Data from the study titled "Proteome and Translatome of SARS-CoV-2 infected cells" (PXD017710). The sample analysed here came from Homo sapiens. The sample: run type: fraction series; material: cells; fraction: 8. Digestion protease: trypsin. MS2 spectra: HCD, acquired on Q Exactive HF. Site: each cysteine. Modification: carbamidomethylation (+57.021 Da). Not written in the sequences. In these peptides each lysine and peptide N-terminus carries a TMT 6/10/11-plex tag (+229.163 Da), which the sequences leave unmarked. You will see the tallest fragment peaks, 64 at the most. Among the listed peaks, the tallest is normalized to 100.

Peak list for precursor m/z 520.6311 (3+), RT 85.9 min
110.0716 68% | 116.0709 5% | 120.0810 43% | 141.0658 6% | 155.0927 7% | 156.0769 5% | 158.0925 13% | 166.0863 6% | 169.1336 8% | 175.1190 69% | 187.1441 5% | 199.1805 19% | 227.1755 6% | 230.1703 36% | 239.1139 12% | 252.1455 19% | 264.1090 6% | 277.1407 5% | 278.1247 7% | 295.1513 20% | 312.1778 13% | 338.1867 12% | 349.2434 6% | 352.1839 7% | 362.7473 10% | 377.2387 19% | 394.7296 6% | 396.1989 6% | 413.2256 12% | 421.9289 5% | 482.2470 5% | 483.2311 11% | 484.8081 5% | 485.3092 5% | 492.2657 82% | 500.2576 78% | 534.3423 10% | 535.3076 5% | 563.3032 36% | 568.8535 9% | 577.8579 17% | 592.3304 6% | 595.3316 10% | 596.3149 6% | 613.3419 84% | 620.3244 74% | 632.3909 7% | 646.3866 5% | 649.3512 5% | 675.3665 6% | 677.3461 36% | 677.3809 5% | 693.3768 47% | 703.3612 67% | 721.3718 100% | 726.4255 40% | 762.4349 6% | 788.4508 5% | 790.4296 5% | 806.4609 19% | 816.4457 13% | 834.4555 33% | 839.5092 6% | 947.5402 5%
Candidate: FDAGTLLLSTHR
How sure: 0.99
Modified residues: only the fixed ones
Molecular formula: C67[13C]4H115N18[15N]O20
Precursor error: +2.8 ppm
Bonds covered: 11 of 11
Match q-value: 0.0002
Protein: Vacuolar protein-sorting-associated protein 36 (VPS36, Q86VN1)
Residues: 35-46
Taxon: Homo sapiens
Peak labels:
110.0716 68% <Imm-H> | 116.0709 5% <?> | 120.0810 43% <Imm-F> | 141.0658 6% <?> | 155.0927 7% <?> | 156.0769 5% <?> | 158.0925 13% <y1-NH3+> | 166.0863 6% <?> | 169.1336 8% <?> | 175.1190 69% <y1+> | 187.1441 5% <?> | 199.1805 19% <LL-CO internal> | 227.1755 6% <LL internal> | 230.1703 36% <whole tag> | 239.1139 12% <TH internal> | 252.1455 19% <?> | 264.1090 6% <?> | 277.1407 5% <?> | 278.1247 7% <?> | 295.1513 20% <y2-NH3+> | 312.1778 13% <y2+> | 338.1867 12% <?> | 349.2434 6% <a1+> | 352.1839 7% <?> | 362.7473 10% <?> | 377.2387 19% <b1+> | 394.7296 6% <?> | 396.1989 6% <y3-NH3+> | 413.2256 12% <y3+> | 421.9289 5% <?> | 482.2470 5% <y4-H2O+> | 483.2311 11% <y4-NH3+> | 484.8081 5% <?> | 485.3092 5% <?> | 492.2657 82% <b2+> | 500.2576 78% <y4+> | 534.3423 10% <?> | 535.3076 5% <a3+> | 563.3032 36% <b3+> | 568.8535 9% <?> | 577.8579 17% <?> | 592.3304 6% <y11++> | 595.3316 10% <y5-H2O+> | 596.3149 6% <y5-NH3+> | 613.3419 84% <y5+> | 620.3244 74% <b4+> | 632.3909 7% <?> | 646.3866 5% <?> | 649.3512 5% <?> | 675.3665 6% <?> | 677.3461 36% <?> | 677.3809 5% <?> | 693.3768 47% <a5+> | 703.3612 67% <b5-H2O+> | 721.3718 100% <b5+> | 726.4255 40% <y6+> | 762.4349 6% <?> | 788.4508 5% <?> | 790.4296 5% <?> | 806.4609 19% <a6+> | 816.4457 13% <b6-H2O+> | 834.4555 33% <b6+> | 839.5092 6% <y7+> | 947.5402 5% <b7+>